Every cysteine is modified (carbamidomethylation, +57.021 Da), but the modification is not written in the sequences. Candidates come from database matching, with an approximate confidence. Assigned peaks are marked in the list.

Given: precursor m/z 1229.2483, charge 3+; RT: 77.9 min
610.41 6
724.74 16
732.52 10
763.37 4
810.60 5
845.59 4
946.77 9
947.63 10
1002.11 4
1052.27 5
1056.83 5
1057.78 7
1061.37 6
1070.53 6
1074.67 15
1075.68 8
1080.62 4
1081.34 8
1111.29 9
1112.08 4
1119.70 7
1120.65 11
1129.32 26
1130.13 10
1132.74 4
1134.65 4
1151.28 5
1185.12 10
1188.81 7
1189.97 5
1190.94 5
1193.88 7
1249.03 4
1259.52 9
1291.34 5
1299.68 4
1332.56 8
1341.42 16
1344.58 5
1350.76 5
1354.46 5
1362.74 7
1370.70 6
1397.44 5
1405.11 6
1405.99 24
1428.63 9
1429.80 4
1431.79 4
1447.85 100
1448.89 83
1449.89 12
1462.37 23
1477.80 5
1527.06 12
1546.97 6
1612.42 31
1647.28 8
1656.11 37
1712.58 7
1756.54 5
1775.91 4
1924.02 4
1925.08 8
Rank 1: no peptide assigned
Precursor neutral mass: 3684.723 Da

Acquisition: Species in the dataset: Mus musculus and Rattus norvegicus. The proteins had been digested by trypsin. Fragmentation = CID. The fragment scans are low resolution (about ±0.5 m/z).